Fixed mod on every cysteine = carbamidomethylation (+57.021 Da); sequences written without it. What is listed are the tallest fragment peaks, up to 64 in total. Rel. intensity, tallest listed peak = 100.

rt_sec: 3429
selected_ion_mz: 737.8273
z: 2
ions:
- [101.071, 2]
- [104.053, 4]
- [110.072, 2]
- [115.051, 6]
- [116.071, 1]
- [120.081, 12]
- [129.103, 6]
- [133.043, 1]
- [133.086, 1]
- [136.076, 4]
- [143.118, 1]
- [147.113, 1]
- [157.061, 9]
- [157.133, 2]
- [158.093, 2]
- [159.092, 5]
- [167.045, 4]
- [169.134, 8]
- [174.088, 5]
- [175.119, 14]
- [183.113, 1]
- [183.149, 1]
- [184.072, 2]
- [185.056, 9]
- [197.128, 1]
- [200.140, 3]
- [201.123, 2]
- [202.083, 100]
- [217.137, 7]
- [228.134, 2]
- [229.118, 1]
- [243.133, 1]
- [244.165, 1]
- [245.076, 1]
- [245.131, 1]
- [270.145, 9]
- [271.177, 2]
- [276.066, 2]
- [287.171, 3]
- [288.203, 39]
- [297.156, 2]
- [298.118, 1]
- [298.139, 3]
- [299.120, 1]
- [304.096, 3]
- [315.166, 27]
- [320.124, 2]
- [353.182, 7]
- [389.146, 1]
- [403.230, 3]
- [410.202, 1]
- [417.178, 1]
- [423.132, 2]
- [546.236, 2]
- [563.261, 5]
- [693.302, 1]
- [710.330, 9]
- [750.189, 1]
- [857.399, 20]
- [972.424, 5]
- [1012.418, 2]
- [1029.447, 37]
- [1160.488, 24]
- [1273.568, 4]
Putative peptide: SNLMGDFFCDLR
Reliability: 99%
Share of listed intensity explained: 82%
Cleavages seen: 10 of 11
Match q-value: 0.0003
Protein's organism: Macrostomum lignano
Precursor neutral mass: 1473.640 Da
Fragment ions:
* 104.053 = immonium M
* 120.081 = immonium F
* 133.043 = immonium C(cam)
* 158.093 = y1-NH3
* 174.088 = a2
* 175.119 = y1
* 184.072 = b2-H2O
* 185.056 = b2-NH3
* 200.140 = int NL-CO
* 201.123 = int DL-CO
* 202.083 = b2
* 217.137 = int LM-CO
* 228.134 = int NL
* 229.118 = int DL
* 245.131 = int LM
* 271.177 = y2-NH3
* 276.066 = int CD
* 287.171 = a3
* 288.203 = y2
* 297.156 = b3-H2O
* 298.139 = b3-NH3
* 304.096 = int MGD
* 315.166 = b3
* 320.124 = int GDF
* 389.146 = int CDL
* 403.230 = y3
* 417.178 = int LMGD
* 423.132 = int FCD
* 546.236 = y4-NH3
* 563.261 = y4
* 693.302 = y5-NH3
* 710.330 = y5
* 857.399 = y6
* 972.424 = y7
* 1012.418 = y8-NH3
* 1029.447 = y8
* 1160.488 = y9
* 1273.568 = y10

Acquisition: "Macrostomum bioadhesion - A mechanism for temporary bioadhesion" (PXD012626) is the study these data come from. Sample source (organism): Macrostomum lignano. Sample details: strain: DV1. Peptides were produced with trypsin as the protease. Spectra were recorded on Q Exactive using HCD fragmentation.